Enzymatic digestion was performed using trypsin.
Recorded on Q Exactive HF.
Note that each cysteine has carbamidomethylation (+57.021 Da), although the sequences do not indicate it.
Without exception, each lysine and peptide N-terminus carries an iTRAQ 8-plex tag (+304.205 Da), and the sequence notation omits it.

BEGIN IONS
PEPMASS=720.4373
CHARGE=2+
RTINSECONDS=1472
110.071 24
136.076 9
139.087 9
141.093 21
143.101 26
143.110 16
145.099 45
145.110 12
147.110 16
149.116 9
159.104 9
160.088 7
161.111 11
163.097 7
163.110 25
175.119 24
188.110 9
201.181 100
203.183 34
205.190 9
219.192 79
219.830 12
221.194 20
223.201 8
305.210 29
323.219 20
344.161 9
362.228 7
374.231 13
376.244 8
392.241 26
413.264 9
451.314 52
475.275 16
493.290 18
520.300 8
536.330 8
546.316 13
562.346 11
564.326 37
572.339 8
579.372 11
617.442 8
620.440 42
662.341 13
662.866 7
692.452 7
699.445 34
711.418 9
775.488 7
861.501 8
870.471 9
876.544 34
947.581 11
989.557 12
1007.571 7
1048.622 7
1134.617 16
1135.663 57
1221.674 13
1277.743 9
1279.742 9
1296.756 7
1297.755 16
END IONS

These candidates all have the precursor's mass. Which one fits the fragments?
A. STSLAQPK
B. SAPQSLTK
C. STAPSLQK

STAPSLQK, listed as C. The counts of b and y ions that match are 7 for A, 4 for B and 11 for C.

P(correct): 0.99
Fragment annotation:
- tag ion, 305.210
- b1, 392.241
- y1, 451.314
- b2-H2O, 475.275
- b2, 493.290
- a3, 536.330
- b3-H2O, 546.316
- y2-NH3, 562.346
- b3, 564.326
- y2, 579.372
- y3, 692.452
- parent-H2O++, 711.418
- b6, 861.501
- y5, 876.544
- y6, 947.581
- b7, 989.557
- y7, 1048.622